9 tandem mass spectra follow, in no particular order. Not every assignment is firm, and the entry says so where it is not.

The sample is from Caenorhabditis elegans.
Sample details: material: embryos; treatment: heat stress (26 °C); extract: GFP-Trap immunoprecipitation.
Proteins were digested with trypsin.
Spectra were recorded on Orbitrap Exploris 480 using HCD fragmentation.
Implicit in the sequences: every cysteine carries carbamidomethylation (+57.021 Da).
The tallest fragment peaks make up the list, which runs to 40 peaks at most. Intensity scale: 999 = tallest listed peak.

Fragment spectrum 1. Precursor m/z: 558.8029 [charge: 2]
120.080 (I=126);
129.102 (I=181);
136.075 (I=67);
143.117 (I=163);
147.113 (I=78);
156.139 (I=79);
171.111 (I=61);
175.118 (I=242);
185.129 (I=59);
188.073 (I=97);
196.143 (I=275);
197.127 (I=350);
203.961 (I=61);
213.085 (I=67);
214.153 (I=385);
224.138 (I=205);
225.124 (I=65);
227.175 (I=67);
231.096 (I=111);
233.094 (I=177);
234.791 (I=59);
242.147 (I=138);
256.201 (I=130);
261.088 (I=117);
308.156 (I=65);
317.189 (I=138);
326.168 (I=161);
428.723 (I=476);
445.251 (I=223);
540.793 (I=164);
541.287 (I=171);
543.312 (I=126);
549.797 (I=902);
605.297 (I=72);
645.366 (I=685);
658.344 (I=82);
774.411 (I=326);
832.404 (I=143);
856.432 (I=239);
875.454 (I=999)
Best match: QLTESLQAAR
Estimated confidence: 95%
Fragment assignments: y1+ 175.118, internal TE-H2O 213.085, a2+ 214.153, b2-H2O+ 224.138, b2-NH3+ 225.124, internal TE 231.096, b2+ 242.147, y3+ 317.189, b3-NH3+ 326.168, y4+ 445.251, precursor-H2O++ 549.797, y6+ 645.366, y7+ 774.411, y8+ 875.454

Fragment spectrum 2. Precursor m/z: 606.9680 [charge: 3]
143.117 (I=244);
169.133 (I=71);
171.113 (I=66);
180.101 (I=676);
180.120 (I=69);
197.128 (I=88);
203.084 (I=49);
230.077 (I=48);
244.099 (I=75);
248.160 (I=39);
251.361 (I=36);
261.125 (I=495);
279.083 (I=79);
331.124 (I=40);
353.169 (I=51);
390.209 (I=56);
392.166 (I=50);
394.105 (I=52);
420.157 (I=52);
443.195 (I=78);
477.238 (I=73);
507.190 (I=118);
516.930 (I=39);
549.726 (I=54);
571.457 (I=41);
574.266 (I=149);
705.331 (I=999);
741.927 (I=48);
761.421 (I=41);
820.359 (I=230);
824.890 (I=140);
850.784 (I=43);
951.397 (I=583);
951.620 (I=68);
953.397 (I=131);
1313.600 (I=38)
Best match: unassigned

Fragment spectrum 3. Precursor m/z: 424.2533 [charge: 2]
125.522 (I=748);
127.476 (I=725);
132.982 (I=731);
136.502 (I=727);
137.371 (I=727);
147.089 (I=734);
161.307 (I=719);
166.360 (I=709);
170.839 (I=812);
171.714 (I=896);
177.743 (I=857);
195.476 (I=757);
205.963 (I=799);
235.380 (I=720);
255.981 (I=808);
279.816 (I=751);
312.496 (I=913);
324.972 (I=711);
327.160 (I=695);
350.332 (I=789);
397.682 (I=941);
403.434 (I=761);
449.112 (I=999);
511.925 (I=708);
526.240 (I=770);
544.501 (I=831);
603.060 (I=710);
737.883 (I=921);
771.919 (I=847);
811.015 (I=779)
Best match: no confident match

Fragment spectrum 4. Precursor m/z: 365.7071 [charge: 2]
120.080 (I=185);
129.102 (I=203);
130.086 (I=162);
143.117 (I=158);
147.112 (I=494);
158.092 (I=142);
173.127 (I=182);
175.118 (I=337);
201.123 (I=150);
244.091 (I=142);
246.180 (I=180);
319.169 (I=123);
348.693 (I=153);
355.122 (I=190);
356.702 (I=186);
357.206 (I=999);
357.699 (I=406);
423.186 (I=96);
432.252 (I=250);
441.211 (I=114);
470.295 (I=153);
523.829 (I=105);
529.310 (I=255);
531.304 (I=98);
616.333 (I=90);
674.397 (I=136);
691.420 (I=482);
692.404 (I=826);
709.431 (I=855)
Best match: no reliable match

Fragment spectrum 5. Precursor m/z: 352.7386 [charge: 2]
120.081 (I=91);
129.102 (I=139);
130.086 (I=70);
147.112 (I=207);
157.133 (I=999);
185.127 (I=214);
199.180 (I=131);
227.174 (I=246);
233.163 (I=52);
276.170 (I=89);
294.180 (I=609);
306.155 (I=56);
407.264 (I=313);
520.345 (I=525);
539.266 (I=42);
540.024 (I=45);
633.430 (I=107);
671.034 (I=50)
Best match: no reliable match

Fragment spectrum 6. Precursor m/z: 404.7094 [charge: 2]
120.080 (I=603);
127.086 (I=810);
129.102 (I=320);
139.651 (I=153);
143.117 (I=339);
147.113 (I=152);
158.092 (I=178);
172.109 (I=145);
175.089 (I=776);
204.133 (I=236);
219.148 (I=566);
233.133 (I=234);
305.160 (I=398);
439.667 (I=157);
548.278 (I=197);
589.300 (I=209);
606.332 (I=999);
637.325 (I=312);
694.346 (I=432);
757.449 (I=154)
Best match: unidentified

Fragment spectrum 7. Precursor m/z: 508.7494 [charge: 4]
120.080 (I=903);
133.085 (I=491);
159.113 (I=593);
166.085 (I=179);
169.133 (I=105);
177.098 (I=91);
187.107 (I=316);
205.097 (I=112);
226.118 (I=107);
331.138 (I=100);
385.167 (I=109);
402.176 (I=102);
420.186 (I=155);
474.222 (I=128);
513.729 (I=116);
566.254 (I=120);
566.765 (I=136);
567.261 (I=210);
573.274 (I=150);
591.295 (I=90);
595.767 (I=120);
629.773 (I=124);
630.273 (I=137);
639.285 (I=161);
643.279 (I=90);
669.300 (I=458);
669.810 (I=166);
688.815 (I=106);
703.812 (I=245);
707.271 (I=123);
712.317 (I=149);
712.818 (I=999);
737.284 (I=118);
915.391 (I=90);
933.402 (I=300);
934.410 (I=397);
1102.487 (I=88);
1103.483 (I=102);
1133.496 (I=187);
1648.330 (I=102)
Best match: no peptide assigned

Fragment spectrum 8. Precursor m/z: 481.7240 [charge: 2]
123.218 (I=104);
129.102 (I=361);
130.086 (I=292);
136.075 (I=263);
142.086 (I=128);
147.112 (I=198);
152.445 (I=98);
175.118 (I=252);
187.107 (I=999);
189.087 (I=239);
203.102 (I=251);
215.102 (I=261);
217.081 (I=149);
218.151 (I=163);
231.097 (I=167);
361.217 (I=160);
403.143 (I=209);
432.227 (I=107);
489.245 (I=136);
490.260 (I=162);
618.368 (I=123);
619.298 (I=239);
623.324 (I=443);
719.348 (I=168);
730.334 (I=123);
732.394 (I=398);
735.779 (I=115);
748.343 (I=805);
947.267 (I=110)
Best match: DVEEESVR
Estimated confidence: 95%
Fragment assignments: y1+ 175.118, a2+ 187.107, internal ES-CO 189.087, b2+ 215.102, internal ES 217.081, y3+ 361.217, y4+ 490.260, y5+ 619.298, y6-H2O+ 730.334, y6+ 748.343

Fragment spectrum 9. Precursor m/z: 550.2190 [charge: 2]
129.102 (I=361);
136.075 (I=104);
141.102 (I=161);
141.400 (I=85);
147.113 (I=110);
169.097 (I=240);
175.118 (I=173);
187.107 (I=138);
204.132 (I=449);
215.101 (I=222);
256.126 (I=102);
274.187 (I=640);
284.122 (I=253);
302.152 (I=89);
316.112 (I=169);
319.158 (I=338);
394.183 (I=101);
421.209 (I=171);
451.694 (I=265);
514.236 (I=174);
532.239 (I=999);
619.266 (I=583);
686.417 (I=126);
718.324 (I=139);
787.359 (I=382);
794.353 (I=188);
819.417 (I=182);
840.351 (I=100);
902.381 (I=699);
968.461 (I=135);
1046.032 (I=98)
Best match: no confident match